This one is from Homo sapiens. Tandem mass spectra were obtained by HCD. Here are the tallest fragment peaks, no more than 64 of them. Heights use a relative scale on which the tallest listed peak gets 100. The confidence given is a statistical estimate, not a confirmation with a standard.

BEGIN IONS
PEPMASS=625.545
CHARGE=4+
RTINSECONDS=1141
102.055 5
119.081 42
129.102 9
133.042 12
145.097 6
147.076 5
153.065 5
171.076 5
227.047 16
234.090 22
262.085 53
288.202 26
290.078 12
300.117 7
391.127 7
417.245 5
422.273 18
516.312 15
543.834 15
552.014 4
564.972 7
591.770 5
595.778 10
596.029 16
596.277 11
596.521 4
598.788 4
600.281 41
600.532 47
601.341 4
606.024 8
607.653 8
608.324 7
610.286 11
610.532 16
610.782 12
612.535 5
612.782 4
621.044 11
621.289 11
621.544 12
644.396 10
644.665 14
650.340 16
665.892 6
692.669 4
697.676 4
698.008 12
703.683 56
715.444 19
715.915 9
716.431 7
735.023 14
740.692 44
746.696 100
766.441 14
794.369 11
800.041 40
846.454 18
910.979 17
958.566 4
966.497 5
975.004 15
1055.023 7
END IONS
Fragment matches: 288.202 -> y2, 417.245 -> y3, 516.312 -> y4, 715.444 -> y6, 422.273 -> y7++, 958.566 -> y8, 543.834 -> y9++, 601.341 -> y10++, 715.915 -> y12++, 766.441 -> y13++, 846.454 -> y14++, 910.979 -> y15++, 607.653 -> y15+++, 975.004 -> y16++, 650.340 -> y16+++, 1055.023 -> y17++, 703.683 -> y17+++, 746.696 -> y18+++, 800.041 -> y19+++, 600.281 -> y19++++, 262.085 -> b2, 391.127 -> b3, 966.497 -> y16-NH3++, 234.090 -> a2, 621.044 -> p-H2O++++, 621.289 -> p-NH3++++, 290.078 -> int. C(+57.02)E, 102.055 -> immonium E, 133.042 -> immonium C(cam), 600.532 -> y19++++ 13C, 621.544 -> p-NH3++++ 13C
ID: TC(+57.02)EC(+57.02)QEC(+57.02)TTKDKDKAKVEIR
Est. probability: 0.99
PTMs: carbamidomethylation on C2, carbamidomethylation on C4 and carbamidomethylation on C7
Elemental formula: C99H171N31O38S3
Intensity explained: 65%
Bonds covered: 16 of 19
Species: Homo sapiens
Precursor neutral mass: 2498.151 Da
Residues the ladder does not order: T9-K10, A15-K16, I19-R20